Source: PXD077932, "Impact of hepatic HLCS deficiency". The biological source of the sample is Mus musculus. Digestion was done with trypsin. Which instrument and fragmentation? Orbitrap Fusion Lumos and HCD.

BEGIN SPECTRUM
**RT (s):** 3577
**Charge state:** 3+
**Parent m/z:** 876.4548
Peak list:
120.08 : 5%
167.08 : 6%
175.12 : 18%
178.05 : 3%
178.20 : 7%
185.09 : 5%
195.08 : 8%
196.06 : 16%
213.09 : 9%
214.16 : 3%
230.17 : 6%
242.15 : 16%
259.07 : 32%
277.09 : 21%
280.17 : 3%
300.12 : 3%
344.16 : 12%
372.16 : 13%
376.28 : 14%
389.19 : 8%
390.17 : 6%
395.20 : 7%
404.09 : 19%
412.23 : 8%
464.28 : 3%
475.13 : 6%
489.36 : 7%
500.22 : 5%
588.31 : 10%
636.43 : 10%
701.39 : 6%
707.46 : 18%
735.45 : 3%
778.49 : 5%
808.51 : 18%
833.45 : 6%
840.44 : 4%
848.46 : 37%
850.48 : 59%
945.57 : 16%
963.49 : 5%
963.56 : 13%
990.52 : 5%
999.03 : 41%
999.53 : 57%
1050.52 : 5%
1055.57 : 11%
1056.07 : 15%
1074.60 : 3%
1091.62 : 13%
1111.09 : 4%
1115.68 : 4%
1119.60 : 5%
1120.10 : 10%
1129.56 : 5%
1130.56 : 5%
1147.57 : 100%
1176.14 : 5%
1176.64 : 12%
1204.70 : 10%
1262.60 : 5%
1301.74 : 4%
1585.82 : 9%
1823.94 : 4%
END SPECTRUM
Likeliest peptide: EM[Oxidation]IQLPGTRPILDPSDFLGLQDR (0.99)
Mods: oxidation on M2; Elemental formula: C115H187N31O37S; Calculated mass: 2626.3425 Da; Precursor mass error: +0.0 ppm; Cleavages seen: 13 of 22; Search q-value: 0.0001; Taxon: Mus musculus; Observed mass: 2626.343 Da; Residues the ladder does not order: E1-M2, P6-R9, P10-L12, G19-D22
Peak labels:
immonium F	120.08
internal-PS-H2O	167.08
y1	175.12
internal-PS	185.09
b2-CH4SO	213.09
internal-IQ-CO	214.16
internal-IQ	242.15
b2-H2O	259.07
b2	277.09
internal-DPS	300.12
b3-H2O	372.16
internal-M[Oxidation]IQ	389.19
b3	390.17
internal-PGTR	412.23
b4-H2O	500.22
y5	588.31
y6	701.39
y7	848.46
y8	963.49
y18-NH3²⁺	990.52
y18²⁺	999.03
y18²⁺ isotope	999.53
y9	1050.52
y19²⁺	1055.57
y19²⁺ isotope	1056.07
y20-NH3²⁺	1111.09
y20²⁺	1119.60
y20²⁺ isotope	1120.10
y10-H2O	1129.56
y10-H2O isotope	1130.56
y10	1147.57
y21²⁺	1176.14
y21²⁺ isotope	1176.64
y11	1262.60
y14	1585.82